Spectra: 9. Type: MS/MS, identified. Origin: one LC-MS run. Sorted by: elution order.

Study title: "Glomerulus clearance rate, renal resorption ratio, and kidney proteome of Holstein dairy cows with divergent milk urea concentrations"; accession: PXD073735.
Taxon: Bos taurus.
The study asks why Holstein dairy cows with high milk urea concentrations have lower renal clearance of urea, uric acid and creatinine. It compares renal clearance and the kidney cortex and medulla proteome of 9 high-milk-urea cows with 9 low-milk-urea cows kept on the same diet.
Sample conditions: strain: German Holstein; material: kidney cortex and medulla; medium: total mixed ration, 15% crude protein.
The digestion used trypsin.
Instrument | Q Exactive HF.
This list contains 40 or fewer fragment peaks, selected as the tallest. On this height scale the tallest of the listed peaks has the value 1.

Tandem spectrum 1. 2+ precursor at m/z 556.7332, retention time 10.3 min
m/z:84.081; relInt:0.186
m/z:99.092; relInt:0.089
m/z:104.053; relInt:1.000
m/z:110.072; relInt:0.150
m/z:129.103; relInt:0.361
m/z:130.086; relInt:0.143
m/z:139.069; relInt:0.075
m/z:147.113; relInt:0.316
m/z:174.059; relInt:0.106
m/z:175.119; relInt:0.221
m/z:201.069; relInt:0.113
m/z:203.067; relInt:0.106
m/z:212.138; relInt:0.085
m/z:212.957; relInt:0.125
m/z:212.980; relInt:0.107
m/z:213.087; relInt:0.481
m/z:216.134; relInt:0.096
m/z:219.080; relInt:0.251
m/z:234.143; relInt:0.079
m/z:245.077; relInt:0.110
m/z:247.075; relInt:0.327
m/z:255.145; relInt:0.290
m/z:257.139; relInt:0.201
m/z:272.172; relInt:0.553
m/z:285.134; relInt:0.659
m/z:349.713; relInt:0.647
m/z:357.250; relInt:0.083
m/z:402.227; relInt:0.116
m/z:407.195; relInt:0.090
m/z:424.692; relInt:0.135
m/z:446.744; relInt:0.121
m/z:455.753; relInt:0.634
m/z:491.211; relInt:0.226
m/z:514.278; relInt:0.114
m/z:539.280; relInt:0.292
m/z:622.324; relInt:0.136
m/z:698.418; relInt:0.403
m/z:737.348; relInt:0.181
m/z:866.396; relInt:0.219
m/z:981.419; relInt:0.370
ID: MDEDSKMEK
Posterior probability: 99%
Calculated mass: 1111.4526 Da
From protein: Short/branched chain specific acyl-CoA dehydrogenase, mitochondrial (ACADSB, Q5EAD4)
Organism: Bos taurus
Neutral mass: 1111.452 Da
Order taken from the database: S5-K6, M7-E8
What each peak is:
mz,ion
84.081,Imm-K-NH3
104.053,Imm-M
129.103,y1-H2O+
130.086,y1-NH3+
147.113,y1+
219.080,a2+
247.075,b2+
407.195,y3+
424.692,y7-H2O++
491.211,y8++
622.324,y5+
737.348,y6+
866.396,y7+
981.419,y8+

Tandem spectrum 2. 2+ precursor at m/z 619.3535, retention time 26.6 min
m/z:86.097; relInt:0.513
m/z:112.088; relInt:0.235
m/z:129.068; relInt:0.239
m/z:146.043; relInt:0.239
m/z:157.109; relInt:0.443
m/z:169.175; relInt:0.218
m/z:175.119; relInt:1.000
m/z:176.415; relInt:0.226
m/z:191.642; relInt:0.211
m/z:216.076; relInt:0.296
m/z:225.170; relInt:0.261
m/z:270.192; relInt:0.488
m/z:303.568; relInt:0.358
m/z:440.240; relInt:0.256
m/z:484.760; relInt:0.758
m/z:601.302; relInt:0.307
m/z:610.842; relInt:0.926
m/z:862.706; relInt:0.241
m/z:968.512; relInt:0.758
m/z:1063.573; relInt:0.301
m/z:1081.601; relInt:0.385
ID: RIPPEGSAALAR
Posterior probability: 90%
Calculated mass: 1236.6939 Da
From protein: Glyoxylate reductase/hydroxypyruvate reductase (GRHPR, F1MB84)
Organism: Bos taurus
Neutral mass: 1236.692 Da
Order taken from the database: P3-A9, L10-A11
What each peak is:
mz,ion
86.097,Imm-L/I
112.088,Imm-R-NH3
157.109,y1-H2O+
175.119,y1+
270.192,b2+
440.240,b9++
484.760,y10++
610.842,prec-NH3++
968.512,y10+
1081.601,y11+

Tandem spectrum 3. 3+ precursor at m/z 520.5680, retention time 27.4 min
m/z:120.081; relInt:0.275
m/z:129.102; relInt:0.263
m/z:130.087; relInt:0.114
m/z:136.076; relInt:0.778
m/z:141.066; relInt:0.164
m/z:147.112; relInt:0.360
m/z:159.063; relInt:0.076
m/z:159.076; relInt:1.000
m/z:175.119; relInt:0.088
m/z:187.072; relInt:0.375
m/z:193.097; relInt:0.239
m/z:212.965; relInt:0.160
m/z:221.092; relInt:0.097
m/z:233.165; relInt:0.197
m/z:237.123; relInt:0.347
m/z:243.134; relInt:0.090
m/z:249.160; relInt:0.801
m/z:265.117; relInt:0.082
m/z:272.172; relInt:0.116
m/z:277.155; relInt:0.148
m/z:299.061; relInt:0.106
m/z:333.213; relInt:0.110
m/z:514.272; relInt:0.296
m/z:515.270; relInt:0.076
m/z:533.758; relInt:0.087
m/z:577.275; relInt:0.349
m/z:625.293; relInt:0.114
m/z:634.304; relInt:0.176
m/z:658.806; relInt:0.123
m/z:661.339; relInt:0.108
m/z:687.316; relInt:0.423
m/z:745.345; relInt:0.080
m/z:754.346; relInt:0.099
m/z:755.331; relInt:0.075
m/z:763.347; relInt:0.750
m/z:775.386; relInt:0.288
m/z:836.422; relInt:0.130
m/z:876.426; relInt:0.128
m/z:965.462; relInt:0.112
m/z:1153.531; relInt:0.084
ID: DAGYSTEMKEDSVK
Posterior probability: 99%
Calculated mass: 1558.6821 Da
From protein: Mitochondrial enolase superfamily member 1 (ENOSF1, Q2KIA9)
Organism: Bos taurus
Neutral mass: 1558.682 Da
Order taken from the database: D1-A2, M8-D11, S12-V13
What each peak is:
mz,ion
129.102,y1-H2O+
130.087,y1-NH3+
136.076,Imm-Y
147.112,y1+
159.076,a2+
187.072,b2+
193.097,internal-GY-CO
221.092,internal-GY
333.213,y3+
533.758,y9++
658.806,y11++
687.316,y12++
836.422,y7+
965.462,y8+
1153.531,y10+

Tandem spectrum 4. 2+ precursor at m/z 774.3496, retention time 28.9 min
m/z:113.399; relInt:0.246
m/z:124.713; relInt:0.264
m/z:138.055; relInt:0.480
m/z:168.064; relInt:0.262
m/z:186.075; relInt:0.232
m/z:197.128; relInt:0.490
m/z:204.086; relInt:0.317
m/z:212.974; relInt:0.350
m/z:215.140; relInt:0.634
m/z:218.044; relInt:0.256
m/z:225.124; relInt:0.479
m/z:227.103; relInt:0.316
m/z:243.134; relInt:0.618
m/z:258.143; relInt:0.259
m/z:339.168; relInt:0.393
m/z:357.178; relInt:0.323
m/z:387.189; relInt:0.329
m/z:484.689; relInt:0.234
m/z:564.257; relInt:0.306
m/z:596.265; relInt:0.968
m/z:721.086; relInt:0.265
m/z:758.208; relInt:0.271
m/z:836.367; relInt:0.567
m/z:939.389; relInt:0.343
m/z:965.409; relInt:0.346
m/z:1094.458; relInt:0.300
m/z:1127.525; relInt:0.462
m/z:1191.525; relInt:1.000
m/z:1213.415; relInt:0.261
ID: ELNPEEGQM(ox)VEEK
Posterior probability: 90%
Calculated mass: 1546.6821 Da
From protein: Microtubule actin crosslinking factor 1 (MACF1, A0AAA9T0L5)
Organism: Bos taurus
Neutral mass: 1546.685 Da
Order taken from the database: E1-L2, G7-K13
What each peak is:
mz,ion
215.140,a2+
225.124,b2-H2O+
227.103,internal-PE
243.134,b2+
258.143,y2-H2O+
339.168,b3-H2O+
357.178,b3+
387.189,y3-H2O+
596.265,y10++
836.367,y7+
965.409,y8+
1094.458,y9+
1127.525,y10-CH4SO+
1191.525,y10+

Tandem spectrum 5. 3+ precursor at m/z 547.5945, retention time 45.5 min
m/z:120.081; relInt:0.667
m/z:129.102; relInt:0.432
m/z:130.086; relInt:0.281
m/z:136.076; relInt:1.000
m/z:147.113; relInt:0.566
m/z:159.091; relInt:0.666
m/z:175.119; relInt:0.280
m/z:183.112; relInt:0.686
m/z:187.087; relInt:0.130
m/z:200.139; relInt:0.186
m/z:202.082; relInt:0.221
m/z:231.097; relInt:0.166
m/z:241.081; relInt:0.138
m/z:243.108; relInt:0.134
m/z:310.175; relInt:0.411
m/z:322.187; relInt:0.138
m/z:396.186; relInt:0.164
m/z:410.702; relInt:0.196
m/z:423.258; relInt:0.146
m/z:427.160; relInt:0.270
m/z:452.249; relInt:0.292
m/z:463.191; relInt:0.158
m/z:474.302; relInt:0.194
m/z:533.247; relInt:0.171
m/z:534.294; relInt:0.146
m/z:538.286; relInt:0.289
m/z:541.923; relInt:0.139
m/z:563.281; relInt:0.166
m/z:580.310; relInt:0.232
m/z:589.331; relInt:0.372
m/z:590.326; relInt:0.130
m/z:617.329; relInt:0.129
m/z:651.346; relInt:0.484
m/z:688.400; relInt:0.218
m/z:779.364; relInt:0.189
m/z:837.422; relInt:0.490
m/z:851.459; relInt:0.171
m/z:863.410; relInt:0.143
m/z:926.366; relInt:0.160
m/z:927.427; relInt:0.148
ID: QVADHYDNFQIYK
Posterior probability: 90%
Calculated mass: 1639.7631 Da
From protein: Methionine--tRNA ligase, mitochondrial (MARS2, A6H7E1)
Organism: Bos taurus
Neutral mass: 1639.762 Da
Order taken from the database: Q1-Q10
What each peak is:
mz,ion
120.081,Imm-F
129.102,y1-H2O+
130.086,y1-NH3+
136.076,Imm-Y
147.113,y1+
200.139,a2+
310.175,y2+
396.186,b4-H2O+
423.258,y3+
463.191,b8-H2O++
533.247,b5-H2O+
534.294,y4-NH3+
541.923,prec-NH3+++
926.366,b8-NH3+
Further peaks fit a co-eluting peptide: QNYVDLVSR (2+), giving y1+ 175.119, b2+ 243.108, y4+ 474.302, y5+ 589.331, y6+ 688.400, y7+ 851.459

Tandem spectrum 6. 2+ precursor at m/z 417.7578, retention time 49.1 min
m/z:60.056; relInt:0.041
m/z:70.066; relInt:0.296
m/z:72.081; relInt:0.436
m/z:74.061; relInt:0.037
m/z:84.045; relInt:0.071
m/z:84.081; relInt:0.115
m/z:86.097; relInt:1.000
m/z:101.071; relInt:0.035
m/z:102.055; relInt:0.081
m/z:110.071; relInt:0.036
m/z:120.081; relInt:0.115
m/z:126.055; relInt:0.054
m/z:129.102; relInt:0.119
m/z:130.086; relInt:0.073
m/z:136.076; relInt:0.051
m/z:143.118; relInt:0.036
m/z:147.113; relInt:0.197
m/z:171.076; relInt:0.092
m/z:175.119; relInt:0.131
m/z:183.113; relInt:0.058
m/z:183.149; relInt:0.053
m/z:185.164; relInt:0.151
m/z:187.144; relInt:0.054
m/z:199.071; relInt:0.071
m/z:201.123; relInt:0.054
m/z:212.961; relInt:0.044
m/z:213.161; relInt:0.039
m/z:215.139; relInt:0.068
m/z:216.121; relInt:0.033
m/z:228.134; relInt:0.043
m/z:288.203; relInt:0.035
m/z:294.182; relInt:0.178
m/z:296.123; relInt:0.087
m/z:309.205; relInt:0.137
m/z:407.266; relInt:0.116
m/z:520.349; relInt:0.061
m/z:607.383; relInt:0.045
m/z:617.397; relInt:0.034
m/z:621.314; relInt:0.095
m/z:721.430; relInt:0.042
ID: LNSILFK
Posterior probability: 99%
Calculated mass: 833.5011 Da
From protein: Protein diaphanous homolog 2 (DIAPH2, A0A3Q1MNK0)
Organism: Bos taurus
Neutral mass: 833.501 Da
Order taken from the database: none
What each peak is:
mz,ion
84.081,Imm-K-NH3
86.097,Imm-L/I
120.081,Imm-F
129.102,y1-H2O+
130.086,y1-NH3+
147.113,y1+
183.113,internal-SI-H2O
201.123,internal-SI
228.134,b2+
294.182,y2+
407.266,y3+
520.349,y4+
607.383,y5+
721.430,y6+

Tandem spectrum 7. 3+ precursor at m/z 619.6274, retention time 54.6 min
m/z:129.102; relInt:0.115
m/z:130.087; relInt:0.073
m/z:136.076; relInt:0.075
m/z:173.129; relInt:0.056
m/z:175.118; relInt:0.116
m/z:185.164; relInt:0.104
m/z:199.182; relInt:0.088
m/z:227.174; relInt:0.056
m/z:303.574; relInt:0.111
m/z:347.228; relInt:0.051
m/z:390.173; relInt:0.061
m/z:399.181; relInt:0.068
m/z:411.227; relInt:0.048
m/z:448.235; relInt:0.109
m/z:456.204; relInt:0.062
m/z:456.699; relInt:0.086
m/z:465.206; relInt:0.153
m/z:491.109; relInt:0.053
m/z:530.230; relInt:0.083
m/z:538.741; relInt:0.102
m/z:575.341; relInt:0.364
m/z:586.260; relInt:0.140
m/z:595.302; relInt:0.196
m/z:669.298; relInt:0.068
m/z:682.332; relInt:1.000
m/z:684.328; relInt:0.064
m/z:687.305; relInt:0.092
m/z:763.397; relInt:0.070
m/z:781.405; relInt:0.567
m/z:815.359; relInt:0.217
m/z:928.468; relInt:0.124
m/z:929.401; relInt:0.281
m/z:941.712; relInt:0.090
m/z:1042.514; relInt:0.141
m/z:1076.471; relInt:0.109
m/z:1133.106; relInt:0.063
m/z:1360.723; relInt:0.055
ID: QRDADTQNFVSFVC(pam)R
Posterior probability: 99%
Calculated mass: 1855.8635 Da
From protein: Enoyl-CoA delta isomerase 1, mitochondrial (DCI, Q2NL38)
Organism: Bos taurus
Neutral mass: 1855.860 Da
Order taken from the database: Q1-D5, V13-C14
What each peak is:
mz,ion
175.118,y1+
399.181,b7-H2O++
448.235,y3+
456.204,b8-H2O++
456.699,b8-NH3++
465.206,b8++
530.230,b9-NH3++
538.741,b9++
586.260,b5+
595.302,y4+
669.298,b6-H2O+
682.332,y5+
687.305,b6+
763.397,y6-H2O+
781.405,y6+
815.359,b7+
928.468,y7+
929.401,b8+
1042.514,y8+
1076.471,b9+

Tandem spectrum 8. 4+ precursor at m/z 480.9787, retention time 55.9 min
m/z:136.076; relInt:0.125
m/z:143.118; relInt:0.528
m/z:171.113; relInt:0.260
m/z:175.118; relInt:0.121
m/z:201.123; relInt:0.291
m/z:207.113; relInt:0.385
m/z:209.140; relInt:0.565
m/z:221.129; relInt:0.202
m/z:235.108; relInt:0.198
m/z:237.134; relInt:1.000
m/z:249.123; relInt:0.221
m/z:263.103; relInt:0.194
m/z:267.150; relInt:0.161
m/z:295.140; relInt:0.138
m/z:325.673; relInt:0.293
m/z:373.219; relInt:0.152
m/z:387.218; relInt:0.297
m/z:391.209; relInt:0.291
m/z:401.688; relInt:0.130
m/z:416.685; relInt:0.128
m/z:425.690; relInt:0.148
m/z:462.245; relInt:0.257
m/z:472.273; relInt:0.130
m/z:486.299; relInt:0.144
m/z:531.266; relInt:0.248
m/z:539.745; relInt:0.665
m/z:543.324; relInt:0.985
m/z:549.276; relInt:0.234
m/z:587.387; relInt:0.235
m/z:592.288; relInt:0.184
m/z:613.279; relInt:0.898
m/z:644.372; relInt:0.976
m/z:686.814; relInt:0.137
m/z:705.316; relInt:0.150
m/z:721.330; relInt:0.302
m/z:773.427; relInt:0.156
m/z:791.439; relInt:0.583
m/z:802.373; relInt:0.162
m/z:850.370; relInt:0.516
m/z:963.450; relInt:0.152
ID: HVPGASFFDIEEC(pam)RDK
Posterior probability: 99%
Calculated mass: 1919.8836 Da
From protein: Thiosulfate sulfurtransferase (TST, P00586)
Organism: Bos taurus
Neutral mass: 1919.886 Da
Order taken from the database: H1-V2, P3-G4, C13-K16
What each peak is:
mz,ion
207.113,internal-SF-CO
209.140,a2+
235.108,internal-SF
237.134,b2+
263.103,internal-FD
391.209,b4+
416.685,y6-H2O++
425.690,y6++
462.245,b5+
531.266,b6-H2O+
539.745,y8++
549.276,b6+
592.288,y4+
613.279,y9++
686.814,y10++
721.330,y5+
850.370,y6+
963.450,y7+

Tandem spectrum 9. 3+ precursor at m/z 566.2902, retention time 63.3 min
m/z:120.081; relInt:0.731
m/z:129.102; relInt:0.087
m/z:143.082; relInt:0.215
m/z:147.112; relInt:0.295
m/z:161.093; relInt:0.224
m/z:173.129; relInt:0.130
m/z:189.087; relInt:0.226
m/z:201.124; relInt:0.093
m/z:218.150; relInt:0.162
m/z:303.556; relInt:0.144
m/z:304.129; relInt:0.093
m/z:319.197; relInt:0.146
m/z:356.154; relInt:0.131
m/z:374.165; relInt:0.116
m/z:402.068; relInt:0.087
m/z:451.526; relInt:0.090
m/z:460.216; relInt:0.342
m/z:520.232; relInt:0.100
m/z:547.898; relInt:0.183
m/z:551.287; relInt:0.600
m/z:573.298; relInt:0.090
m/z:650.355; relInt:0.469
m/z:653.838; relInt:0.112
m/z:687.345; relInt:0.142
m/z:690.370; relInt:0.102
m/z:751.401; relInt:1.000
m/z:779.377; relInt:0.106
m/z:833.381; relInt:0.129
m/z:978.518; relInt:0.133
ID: STGGAPTFNITVTMTAK
Posterior probability: 99%
Calculated mass: 1695.8502 Da
Neutral mass: 1695.849 Da
Order taken from the database: S1-T2, G3-A5, P6-F8, T13-M14
What each peak is:
mz,ion
120.081,Imm-F
129.102,y1-H2O+
147.112,y1+
161.093,a2+
189.087,b2+
201.124,y2-NH3+
218.150,y2+
319.197,y3+
356.154,b5-H2O+
374.165,b5+
460.216,internal-PTFN
551.287,y5+
650.355,y6+
653.838,y12-NH3++
751.401,y7+
833.381,b9+
978.518,y9+